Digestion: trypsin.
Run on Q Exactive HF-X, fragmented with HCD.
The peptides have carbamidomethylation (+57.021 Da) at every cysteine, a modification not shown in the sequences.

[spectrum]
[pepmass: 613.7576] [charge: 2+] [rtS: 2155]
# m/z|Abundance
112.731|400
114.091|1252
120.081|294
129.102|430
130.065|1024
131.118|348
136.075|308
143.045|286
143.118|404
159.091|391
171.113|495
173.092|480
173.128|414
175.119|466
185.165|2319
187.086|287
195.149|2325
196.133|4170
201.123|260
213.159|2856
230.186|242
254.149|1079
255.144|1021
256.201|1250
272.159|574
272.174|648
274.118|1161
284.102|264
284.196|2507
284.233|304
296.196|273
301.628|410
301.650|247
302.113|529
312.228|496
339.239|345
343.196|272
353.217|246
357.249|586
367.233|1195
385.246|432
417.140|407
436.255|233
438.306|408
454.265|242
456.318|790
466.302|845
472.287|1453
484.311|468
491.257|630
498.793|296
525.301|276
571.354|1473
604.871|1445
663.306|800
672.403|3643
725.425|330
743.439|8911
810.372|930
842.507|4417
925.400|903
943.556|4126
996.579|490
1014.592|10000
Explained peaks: [(175.119, "y1"), (491.257, "y5"), (663.306, "y7"), (810.372, "y8"), (925.400, "y9"), (302.113, "b2"), (417.140, "b3"), (284.102, "b2-H2O"), (274.118, "a2"), (120.081, "immonium F"), (159.091, "immonium W")]
Hits:
1. DWDFGDGATSR	75%